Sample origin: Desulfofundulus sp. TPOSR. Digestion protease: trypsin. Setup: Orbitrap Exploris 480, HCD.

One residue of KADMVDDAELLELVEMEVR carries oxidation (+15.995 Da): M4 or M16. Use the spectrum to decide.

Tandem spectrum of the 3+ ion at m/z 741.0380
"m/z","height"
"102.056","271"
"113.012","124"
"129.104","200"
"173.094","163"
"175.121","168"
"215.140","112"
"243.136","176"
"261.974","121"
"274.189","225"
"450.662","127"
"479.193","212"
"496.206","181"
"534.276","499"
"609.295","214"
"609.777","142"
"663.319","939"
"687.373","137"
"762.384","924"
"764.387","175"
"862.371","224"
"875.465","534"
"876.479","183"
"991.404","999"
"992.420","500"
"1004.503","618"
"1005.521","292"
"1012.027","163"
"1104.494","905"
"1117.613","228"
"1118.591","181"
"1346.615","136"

The modified site is M4, giving KADM(ox)VDDAELLELVEMEVR. Agreement with y5+ at 663.319, y6+ at 762.384 and b9+ at 991.404 is found for M4 but not for M16.

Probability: 90%
Interpreted peaks:
102.06,imm(E)
175.12,y1+
215.14,int. EL-CO
243.14,int. EL
274.19,y2+
496.21,b9++
534.28,y4+
609.30,b11++
663.32,y5+
762.38,y6+
764.39,y13-H2O++
862.37,b8+
875.47,y7+
991.40,b9+
1004.50,y8+
1104.49,b10+
1117.61,y9+
1346.62,b12+